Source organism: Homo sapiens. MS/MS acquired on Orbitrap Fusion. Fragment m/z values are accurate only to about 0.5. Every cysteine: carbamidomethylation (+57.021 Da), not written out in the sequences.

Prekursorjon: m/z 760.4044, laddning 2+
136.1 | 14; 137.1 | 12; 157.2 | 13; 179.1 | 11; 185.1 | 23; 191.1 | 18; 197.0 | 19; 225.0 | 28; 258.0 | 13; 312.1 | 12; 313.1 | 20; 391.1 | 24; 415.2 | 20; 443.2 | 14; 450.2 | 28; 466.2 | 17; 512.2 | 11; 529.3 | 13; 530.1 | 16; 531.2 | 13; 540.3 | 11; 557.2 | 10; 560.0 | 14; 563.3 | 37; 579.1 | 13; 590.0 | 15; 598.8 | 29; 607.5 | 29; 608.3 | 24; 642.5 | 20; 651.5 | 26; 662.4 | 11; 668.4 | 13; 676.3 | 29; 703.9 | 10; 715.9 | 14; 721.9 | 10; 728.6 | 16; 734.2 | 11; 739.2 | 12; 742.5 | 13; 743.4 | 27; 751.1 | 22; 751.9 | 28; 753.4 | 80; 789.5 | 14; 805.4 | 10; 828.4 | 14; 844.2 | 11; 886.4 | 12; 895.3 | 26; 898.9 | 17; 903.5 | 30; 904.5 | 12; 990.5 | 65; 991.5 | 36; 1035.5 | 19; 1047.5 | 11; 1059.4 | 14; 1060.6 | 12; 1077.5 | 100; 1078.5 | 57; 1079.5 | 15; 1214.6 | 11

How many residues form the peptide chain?
Number of residues: 13.

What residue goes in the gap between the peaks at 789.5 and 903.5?
The residue matching the gap of 114.0 is asparagine (N), residue mass 114.0.

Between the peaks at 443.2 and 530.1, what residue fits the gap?
Observed difference: 86.9. Matching residue: serine (S). Residue mass: 87.0.

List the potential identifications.
AFSHSSNLILHQR(+10.01)
Match confidence: 0.99

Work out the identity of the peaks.
185.1  y1
191.1  a2
313.1  y2
415.2  a4
443.2  b4
450.2  y3
512.2  b5-H2O
530.1  b5
563.3  y4
651.5  y11 2+
676.3  y5
789.5  y6
844.2  b8
886.4  y7-NH3
903.5  y7
904.5  y7 M+1
990.5  y8
991.5  y8 M+1
1077.5  y9
1078.5  y9 M+1
1214.6  y10

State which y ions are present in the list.
y1, y2, y3, y4, y5, y6, y7, y8, y9, y10 and y11.

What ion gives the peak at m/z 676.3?
The identity of the m/z 676.3 peak is y5: the last 5 residues (ILHQR), charge 1+.